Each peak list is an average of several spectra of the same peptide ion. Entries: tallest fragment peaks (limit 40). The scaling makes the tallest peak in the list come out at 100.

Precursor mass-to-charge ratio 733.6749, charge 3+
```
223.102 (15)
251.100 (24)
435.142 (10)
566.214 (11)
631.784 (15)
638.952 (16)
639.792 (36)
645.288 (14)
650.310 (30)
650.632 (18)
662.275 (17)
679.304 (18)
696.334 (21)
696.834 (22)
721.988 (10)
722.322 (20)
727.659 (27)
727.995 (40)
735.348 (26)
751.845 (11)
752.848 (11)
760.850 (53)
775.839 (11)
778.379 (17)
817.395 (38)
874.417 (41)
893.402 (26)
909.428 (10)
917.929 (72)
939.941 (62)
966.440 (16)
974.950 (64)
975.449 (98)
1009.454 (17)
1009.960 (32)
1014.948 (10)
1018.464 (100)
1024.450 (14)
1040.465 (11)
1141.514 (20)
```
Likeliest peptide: YSNSNIEIHTFN[Deamidated]QSQYPR, very likely
Chemical formula: C96H139N27O33
Calculated monoisotopic mass: 2198.0029 Da
Intensity explained: 81%
Order taken from the database: S14-R18
Interpreted peaks:
* 650.310 = y5
* 778.379 = y6
* 893.402 = y7
* 1040.465 = y8
* 1141.514 = y9
* 639.792 = y10²⁺
* 696.334 = y11²⁺
* 760.850 = y12²⁺
* 817.395 = y13²⁺
* 874.417 = y14²⁺
* 917.929 = y15²⁺
* 974.950 = y16²⁺
* 1018.464 = y17²⁺
* 251.100 = b2
* 566.214 = b5
* 679.304 = b6
* 751.845 = y12-H2O²⁺
* 909.428 = y15-NH3²⁺
* 966.440 = y16-NH3²⁺
* 1009.454 = y17-H2O²⁺
* 1009.960 = y17-NH3²⁺
* 435.142 = b4-NH3
* 662.275 = b6-NH3
* 645.288 = b11-NH3²⁺
* 223.102 = a2
* 727.659 = precursor-H2O³⁺
* 727.995 = precursor-NH3³⁺
* 696.834 = y11²⁺ M+1
* 975.449 = y16²⁺ M+1

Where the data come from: The sample originates from Zea mays. For these spectra the fragmentation method was CID.